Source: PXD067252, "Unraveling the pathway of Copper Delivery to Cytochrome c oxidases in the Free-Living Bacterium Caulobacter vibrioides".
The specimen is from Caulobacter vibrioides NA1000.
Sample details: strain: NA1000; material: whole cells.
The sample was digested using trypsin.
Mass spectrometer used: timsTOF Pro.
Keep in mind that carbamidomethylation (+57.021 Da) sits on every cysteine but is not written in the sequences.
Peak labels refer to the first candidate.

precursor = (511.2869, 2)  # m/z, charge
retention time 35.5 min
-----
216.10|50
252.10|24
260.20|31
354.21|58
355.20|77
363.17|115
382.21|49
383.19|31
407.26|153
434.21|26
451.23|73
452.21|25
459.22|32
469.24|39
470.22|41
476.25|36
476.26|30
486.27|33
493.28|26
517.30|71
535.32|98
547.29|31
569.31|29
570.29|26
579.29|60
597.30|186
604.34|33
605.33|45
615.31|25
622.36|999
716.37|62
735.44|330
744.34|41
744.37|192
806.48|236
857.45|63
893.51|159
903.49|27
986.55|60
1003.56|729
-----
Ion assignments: 622.36 (y5), 735.44 (y6), 806.48 (y7), 744.37 (b7-H2O), 597.30 (b6-H2O), 893.51 (y8), 407.26 (y3), 363.17 (SQF internal), 535.32 (y4), 857.45 (b8-H2O), 216.10 (b2), 382.21 (b4-H2O), 605.33 (y5-NH3), 470.22 (b5-NH3), 469.24 (b5-H2O), 476.25 (ISQF internal), 604.34 (y5-H2O), 383.19 (b4-NH3), 260.20 (y2), 615.31 (b6)
Peptide matches: {"QSAISQFLK": "99%"}
Chemical formula: C46H76N12O14; Calculated mass: 1020.5604 Da; Precursor mass error: -1.1 ppm; Protein match: non-specific protein-tyrosine kinase (CCNA_00163, A0A0H3C4L4); Species: Caulobacter vibrioides; Order taken from the database: L8-K9